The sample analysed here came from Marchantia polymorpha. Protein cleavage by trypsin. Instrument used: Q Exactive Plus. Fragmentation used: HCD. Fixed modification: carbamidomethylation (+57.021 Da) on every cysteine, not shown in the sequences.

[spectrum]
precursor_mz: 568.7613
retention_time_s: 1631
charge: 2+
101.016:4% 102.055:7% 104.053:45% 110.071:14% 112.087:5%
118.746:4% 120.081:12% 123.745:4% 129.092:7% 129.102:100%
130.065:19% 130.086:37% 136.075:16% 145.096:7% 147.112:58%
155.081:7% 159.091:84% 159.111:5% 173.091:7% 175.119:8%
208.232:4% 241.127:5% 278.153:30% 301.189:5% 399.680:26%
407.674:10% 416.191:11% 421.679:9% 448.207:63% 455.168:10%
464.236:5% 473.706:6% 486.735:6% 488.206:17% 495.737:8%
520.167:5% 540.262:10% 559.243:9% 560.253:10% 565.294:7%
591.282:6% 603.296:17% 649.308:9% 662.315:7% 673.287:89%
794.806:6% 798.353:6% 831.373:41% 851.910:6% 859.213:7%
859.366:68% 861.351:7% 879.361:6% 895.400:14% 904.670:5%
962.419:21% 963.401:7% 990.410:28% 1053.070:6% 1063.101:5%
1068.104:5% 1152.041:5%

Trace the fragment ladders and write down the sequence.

From precursor m/z 568.7613 and charge 2+, the neutral mass comes to 1135.508 Da.

From the C-terminus, the y series, with water plus one proton (19.018) as its origin:
y1 147.112: +128.094 = K
y2 278.153: +131.041 = M
y3 464.236: +186.083 = W
y5 649.308: +185.072 = a mass that would fit A + N, or G + Q
y7 879.361: +230.053 = possibly D + D
Beyond the last y ion, up to the whole peptide (MH+): 257.15 = a mass that would fit E + K, or R + T

Reading from the N-terminal end, the b series starts at a proton (1.007):
b(n) 488.206: +487.199 = a gap, left open
b(n) 559.243: +71.037 = A
b(n) 673.287: +114.044 = N
b(n) 859.366: +186.079 = W
b(n) 990.410: +131.044 = M
Delta (MH+ - H2O - last b): 128.09 = K

Partial sequence: [gap 257.15][gap 230.053]ANWMK.

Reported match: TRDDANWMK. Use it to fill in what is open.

- TR: calculated 257.149, observed 257.15
- DD: calculated 230.054, observed 230.053
Peptide mass: 1135.508 Da (calculated).

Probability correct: 99%
Peaks accounted for: 147.112 -> y1; 278.153 -> y2; 464.236 -> y3; 649.308 -> y5; 879.361 -> y7; 488.206 -> b4; 559.243 -> b5; 673.287 -> b6; 859.366 -> b7; 990.410 -> b8; 129.102 -> y1-H2O; 130.086 -> y1-NH3; 861.351 -> y7-H2O; 241.127 -> b2-NH3; 421.679 -> b7-NH3++; 831.373 -> a7; 560.253 -> parent-NH3++; 104.053 -> M immonium; 112.087 -> R-NH3 immonium; 159.091 -> W immonium